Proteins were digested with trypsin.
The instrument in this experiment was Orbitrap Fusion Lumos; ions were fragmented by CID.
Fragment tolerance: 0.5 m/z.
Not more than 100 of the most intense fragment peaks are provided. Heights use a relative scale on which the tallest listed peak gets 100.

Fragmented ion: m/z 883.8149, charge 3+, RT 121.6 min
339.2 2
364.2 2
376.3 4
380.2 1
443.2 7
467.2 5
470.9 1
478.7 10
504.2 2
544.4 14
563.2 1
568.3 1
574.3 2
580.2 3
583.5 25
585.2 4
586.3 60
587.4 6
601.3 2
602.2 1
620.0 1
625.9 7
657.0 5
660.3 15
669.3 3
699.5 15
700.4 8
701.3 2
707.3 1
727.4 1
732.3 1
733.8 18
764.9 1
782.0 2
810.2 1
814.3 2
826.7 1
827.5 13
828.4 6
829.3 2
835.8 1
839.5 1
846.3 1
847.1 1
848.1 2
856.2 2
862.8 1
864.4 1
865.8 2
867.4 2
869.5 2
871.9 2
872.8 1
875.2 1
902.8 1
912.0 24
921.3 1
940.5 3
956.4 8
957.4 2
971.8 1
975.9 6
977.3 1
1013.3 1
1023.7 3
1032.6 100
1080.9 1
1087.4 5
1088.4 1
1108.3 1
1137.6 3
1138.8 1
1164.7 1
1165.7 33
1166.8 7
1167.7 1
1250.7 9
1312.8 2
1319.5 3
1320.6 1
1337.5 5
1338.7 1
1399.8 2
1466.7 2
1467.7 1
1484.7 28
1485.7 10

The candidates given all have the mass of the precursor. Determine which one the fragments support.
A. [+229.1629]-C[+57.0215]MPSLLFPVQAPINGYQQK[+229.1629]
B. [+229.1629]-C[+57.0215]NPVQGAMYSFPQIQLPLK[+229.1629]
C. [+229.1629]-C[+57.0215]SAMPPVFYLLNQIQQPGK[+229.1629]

Choice B, [+229.1629]-C[+57.0215]NPVQGAMYSFPQIQLPLK[+229.1629]. Matched ions (b and y): 2 for A, 22 for B and 3 for C.

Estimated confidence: confident, 99%
Fragment ions:
mz,ion
376.3,y1+
443.2,b6++
478.7,b7++
544.4,b8++
583.5,y8++
586.3,y3+
587.4,y3+ iso1
601.3,b3+
602.2,b3+ iso1
625.9,b9++
657.0,y9++
660.3,b10-H2O++
669.3,b10++
699.5,y4+
733.8,b11-H2O++
782.0,y11++
827.5,y5+
912.0,b14++ or y14++
940.5,y6+
956.4,b7+
957.4,b7+ iso1
1032.6,b16++
1087.4,b8+
1088.4,b8+ iso1
1137.6,b18++
1165.7,y8+
1166.8,y8+ iso1
1250.7,b9+
1312.8,y9+
1319.5,b10-H2O+
1337.5,b10+
1399.8,y10+
1466.7,b11-H2O+
1467.7,b11-H2O+ iso1
1484.7,b11+
1485.7,b11+ iso1